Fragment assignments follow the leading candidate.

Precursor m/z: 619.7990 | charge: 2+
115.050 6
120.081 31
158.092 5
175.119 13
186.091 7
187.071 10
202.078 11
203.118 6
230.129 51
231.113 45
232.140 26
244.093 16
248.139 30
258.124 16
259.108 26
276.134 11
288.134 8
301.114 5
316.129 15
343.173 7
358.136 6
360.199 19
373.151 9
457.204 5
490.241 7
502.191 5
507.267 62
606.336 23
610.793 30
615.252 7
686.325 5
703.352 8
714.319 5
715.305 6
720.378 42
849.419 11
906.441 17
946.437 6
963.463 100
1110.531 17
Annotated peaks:
115.050	int(GG)
120.081	imm. F
158.092	y1-NH3
175.119	y1
187.071	int(GE)
232.140	y2
244.093	int(EN)
248.139	a2
258.124	b2-H2O
259.108	b2-NH3
276.134	b2
301.114	int(GEN)
316.129	b3-NH3
343.173	y3-NH3
358.136	int(GGEN)
360.199	y3
373.151	b4-NH3
490.241	y4-NH3
502.191	b5-NH3
507.267	y4
606.336	y5
610.793	parent-H2O++
615.252	b6-H2O
703.352	y6-NH3
714.319	b7-H2O
715.305	b7-NH3
720.378	y6
849.419	y7
906.441	y8
946.437	y9-NH3
963.463	y9
1110.531	y10
Sequences that fit:
* QFGGENVFQGR (almost certain)
Elemental formula: C54H79N17O17 | Mass error: -0.4 ppm | Neutral mass: 1237.583 Da

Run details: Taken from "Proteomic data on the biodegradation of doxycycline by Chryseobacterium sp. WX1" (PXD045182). Species sampled: Chryseobacterium sp. P567. Sample conditions: strain: WX1; material: cells; time: 24 h; medium: doxycycline degradation medium. The protein sample was treated with trypsin for digestion. Which instrument and fragmentation? Orbitrap Exploris 480 and HCD.